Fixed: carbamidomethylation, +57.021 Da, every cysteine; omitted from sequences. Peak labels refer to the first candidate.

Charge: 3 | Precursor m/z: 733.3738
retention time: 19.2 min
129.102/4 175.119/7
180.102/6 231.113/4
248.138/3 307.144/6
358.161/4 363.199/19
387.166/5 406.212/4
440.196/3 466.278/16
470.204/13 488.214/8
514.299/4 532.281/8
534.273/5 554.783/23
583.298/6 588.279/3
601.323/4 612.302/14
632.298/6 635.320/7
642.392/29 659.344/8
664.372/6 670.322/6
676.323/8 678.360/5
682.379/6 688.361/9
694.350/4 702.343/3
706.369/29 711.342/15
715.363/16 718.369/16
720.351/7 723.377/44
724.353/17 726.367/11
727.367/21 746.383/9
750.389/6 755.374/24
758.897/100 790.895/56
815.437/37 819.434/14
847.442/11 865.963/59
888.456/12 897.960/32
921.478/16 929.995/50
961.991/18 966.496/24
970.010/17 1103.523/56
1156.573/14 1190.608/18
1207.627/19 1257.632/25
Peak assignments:
ion	m/z
y14-CH4SO²⁺	758.897
y16-CH4SO²⁺	865.963
y14²⁺	790.895
y17-CH4SO²⁺	929.995
y13-CH4SO²⁺	723.377
y15-CH4SO²⁺	815.437
y16²⁺	897.960
y13²⁺	755.374
precursor-H2O³⁺	727.367
y17²⁺	961.991
y3	466.278
y7-NH3	888.456
y15²⁺	847.442
b7	746.383
y9²⁺	532.281
b4-NH3	488.214
y1	175.119
y11²⁺	670.322
y5	678.360
b3-NH3	387.166
a2	248.138
Match: QFQTIAGLM[+15.9949]EGTARPDYKR 99%
Mods: oxidation on M9
Precursor error: +2.1 ppm
Explained intensity: 50%

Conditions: Material from Polytomella sp. SAG 198.80 was analysed. The sample: strain: SAG 198.80; material: cells; medium: HAP medium with acetate (1 gC/L); time: exponential growth phase. enzyme=trypsin. Spectrometer: Q Exactive HF.